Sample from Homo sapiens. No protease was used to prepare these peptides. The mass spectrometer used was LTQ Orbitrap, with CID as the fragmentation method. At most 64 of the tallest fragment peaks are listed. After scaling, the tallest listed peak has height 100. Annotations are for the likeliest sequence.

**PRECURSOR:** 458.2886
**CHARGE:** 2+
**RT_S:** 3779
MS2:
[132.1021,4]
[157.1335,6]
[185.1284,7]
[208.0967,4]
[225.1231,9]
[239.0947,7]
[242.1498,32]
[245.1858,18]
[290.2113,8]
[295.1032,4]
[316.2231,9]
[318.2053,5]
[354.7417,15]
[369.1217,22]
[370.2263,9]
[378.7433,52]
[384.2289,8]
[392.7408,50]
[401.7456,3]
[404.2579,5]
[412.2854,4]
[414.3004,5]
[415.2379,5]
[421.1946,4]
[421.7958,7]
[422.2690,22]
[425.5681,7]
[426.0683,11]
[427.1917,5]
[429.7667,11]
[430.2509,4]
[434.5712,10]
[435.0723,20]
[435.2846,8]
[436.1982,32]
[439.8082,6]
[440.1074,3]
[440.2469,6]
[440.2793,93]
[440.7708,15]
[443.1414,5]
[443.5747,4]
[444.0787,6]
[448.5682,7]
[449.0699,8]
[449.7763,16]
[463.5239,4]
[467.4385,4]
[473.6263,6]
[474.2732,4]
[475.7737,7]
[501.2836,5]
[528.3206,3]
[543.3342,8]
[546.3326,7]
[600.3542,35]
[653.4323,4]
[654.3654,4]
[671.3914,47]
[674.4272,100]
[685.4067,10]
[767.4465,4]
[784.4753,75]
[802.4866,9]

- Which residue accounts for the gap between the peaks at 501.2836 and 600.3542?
  Subtraction gives 99.0706, which matches the residue mass of valine (V) (99.0684).

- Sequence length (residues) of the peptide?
  A total of 8 residues.

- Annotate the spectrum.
  132.1021 (y1); 245.1858 (y2); 316.2231 (y3); 546.3326 (y5); 674.4272 (y6); 802.4866 (y7); 401.7456 (y7^2); 242.1498 (b2); 501.2836 (b4); 600.3542 (b5); 671.3914 (b6); 784.4753 (b7); 392.7408 (b7^2); 225.1231 (b2-17); 654.3654 (b6-17); 767.4465 (b7-17); 384.2289 (b7-17^2); 449.7763 (precursor-17^2); 157.1335 (int(AL-28)); 185.1284 (int(AL)); 415.2379 (int(MVAL)); 430.2509 (int(KMVA))

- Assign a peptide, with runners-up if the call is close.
  LQKMVALL (confidence 99%)

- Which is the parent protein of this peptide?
  Catenin beta-1 (CTNNB1, P35222), residues 279 to 286.

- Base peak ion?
  Identity of m/z 674.4272: y6 - the last 6 residues (KMVALL), charge 1+.

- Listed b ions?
  b2, b4, b5, b6 and b7.

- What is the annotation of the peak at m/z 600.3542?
  The ion b5 gives the peak at m/z 600.3542; it corresponds to the first 5 residues (LQKMV), charge 1+.